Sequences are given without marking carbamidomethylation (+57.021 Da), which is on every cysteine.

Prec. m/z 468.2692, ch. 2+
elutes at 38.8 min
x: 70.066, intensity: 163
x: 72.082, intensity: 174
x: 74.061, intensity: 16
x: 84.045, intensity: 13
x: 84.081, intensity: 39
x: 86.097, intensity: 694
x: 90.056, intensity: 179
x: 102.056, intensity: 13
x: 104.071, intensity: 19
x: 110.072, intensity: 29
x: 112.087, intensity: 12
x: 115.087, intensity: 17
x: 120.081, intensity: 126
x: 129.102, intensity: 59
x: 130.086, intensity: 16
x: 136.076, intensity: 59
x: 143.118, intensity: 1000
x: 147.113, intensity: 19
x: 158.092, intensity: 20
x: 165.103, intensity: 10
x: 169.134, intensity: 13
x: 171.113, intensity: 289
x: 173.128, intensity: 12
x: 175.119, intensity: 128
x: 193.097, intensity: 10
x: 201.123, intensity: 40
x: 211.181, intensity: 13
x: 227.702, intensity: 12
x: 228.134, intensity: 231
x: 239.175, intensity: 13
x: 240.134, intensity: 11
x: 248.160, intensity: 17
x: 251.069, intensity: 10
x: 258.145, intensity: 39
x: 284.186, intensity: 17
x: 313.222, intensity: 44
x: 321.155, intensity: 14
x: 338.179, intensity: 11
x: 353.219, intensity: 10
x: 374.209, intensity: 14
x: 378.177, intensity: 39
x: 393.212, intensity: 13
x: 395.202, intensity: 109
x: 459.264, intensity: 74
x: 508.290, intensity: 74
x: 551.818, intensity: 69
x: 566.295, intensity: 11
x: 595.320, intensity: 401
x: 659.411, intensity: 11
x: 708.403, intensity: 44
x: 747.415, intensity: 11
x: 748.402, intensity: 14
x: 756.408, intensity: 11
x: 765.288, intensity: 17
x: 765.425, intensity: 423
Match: GLGLSLGYR (confident, 99%)
Modified residues: none
Theoretical neutral mass: 934.5236 Da
Matched intensity: 76%
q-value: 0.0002
Protein: Outer membrane protein beta-barrel domain-containing protein (MXAN_4092, Q1D503)
Peak annotations:
m/z 175.119: y1 +R
m/z 338.179: y2 +Y
m/z 395.202: y3 +G
m/z 508.290: y4 +L
m/z 595.320: y5 +S
m/z 708.403: y6 +L
m/z 765.425: y7 +G
m/z 171.113: b2 +GL
m/z 228.134: b3 +G
m/z 158.092: y1-NH3
m/z 321.155: y2-NH3
m/z 378.177: y3-NH3
m/z 747.415: y7-H2O
m/z 748.402: y7-NH3
m/z 374.209: y7-H2O 2+
m/z 143.118: a2
m/z 459.264: precursor-H2O 2+
m/z 173.128: int LS-CO
m/z 201.123: int LS
m/z 240.134: int GLS-H2O
m/z 258.145: int GLS
m/z 86.097: immonium L/I
m/z 112.087: immonium R-NH3
m/z 136.076: immonium Y

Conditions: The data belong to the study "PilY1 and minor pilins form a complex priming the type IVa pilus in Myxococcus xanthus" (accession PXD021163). Source species: Myxococcus xanthus DK 1622. Protein digestion was performed with trypsin. These spectra were measured on Q Exactive.